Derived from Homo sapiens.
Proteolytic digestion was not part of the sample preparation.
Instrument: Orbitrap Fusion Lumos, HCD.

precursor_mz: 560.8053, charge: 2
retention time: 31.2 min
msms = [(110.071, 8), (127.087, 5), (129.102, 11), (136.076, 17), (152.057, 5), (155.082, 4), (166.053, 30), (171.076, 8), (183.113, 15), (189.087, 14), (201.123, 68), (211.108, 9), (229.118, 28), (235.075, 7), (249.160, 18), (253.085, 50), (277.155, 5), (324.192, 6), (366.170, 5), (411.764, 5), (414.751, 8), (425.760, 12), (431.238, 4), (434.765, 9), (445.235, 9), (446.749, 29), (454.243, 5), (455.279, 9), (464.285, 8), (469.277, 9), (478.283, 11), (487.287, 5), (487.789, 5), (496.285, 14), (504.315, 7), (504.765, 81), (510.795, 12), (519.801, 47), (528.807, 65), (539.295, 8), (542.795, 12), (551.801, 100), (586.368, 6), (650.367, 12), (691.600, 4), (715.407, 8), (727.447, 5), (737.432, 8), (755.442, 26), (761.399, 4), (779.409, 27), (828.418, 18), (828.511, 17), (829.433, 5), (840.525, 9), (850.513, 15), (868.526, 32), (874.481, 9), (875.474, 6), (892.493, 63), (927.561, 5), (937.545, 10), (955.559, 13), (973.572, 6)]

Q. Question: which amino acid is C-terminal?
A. Methionine [M].

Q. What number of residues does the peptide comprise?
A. 9 residues.

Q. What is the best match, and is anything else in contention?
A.
  EVLERKISM[Oxidation] (99%)

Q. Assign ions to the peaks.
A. 166.053 y1, 189.087 y2-CH4SO, 201.123 a2, 211.108 b2-H2O, 229.118 b2, 235.075 y2-H2O, 253.085 y2, 324.192 b3-H2O, 366.170 y3, 414.751 y7-CH4SO^2, 425.760 b7-H2O^2, 434.765 b7^2, 446.749 y7^2, 464.285 y8-CH4SO^2, 469.277 b8-H2O^2, 478.283 b8^2, 496.285 y8^2, 528.807 precursor-CH4SO^2, 551.801 precursor-H2O^2, 586.368 y5-CH4SO, 650.367 y5, 715.407 y6-CH4SO, 727.447 a6, 737.432 b6-H2O, 755.442 b6, 761.399 y6-H2O, 779.409 y6, 840.525 a7, 850.513 b7-H2O, 868.526 b7, 874.481 y7-H2O, 875.474 y7-NH3, 892.493 y7, 927.561 a8, 937.545 b8-H2O, 955.559 b8

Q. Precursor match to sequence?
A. Calculation gives m/z 560.8052, hence an error of +0.2 ppm.